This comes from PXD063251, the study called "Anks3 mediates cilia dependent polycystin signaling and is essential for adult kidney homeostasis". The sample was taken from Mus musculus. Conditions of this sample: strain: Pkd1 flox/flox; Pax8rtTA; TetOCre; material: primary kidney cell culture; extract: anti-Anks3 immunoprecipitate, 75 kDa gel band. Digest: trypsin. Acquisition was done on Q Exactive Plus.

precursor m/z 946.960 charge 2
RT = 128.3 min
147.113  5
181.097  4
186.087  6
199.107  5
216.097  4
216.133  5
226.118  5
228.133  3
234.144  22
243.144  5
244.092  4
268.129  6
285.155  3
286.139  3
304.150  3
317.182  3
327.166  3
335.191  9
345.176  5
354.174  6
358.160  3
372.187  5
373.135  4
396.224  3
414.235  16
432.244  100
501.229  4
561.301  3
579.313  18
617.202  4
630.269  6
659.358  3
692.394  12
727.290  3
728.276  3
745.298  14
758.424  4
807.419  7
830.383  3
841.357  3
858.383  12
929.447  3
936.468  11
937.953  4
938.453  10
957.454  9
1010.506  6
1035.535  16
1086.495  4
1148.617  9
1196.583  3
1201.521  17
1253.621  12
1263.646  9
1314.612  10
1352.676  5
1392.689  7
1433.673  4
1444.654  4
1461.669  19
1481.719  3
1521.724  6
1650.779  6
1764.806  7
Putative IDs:
#1 KNEEEDIVEDLFPTSK	near certain
Chemical formula: C82H129N19O32
Calculated monoisotopic mass: 1891.9051 Da
Bond coverage: 15 of 15
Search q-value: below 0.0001
Protein: X-ray repair cross-complementing protein 5 (Xrcc5, P27641)
Taxon: Mus musculus
Order taken from the database: none
Ion assignments: y1 = 147.113, internal-PT-18 = 181.097, internal-PT = 199.107, internal-NE-28 = 216.097, y2-18 = 216.133, b2-17 = 226.118, y2 = 234.144, b2 = 243.144, internal-NE = 244.092, internal-PTS-18 = 268.129, internal-PTS = 286.139, y3-18 = 317.182, y3 = 335.191, b3-18 = 354.174, internal-EDI = 358.160, b3 = 372.187, internal-NEE = 373.135, y4-18 = 414.235, y4 = 432.244, b4 = 501.229, y5-18 = 561.301, y5 = 579.313, b5 = 630.269, y6 = 692.394, b6-18 = 727.290, b6-17 = 728.276, b6 = 745.298, y7 = 807.419, b14^2 = 830.383, b7-17 = 841.357, b7 = 858.383, y8 = 936.468, precursor-18^2 = 937.953, precursor-17^2 = 938.453, b8 = 957.454, y9 = 1035.535, b9 = 1086.495, y10 = 1148.617, b10 = 1201.521, y11 = 1263.646, b11 = 1314.612, y12 = 1392.689, a12 = 1433.673, b12-17 = 1444.654, b12 = 1461.669, y13 = 1521.724, y14 = 1650.779, y15 = 1764.806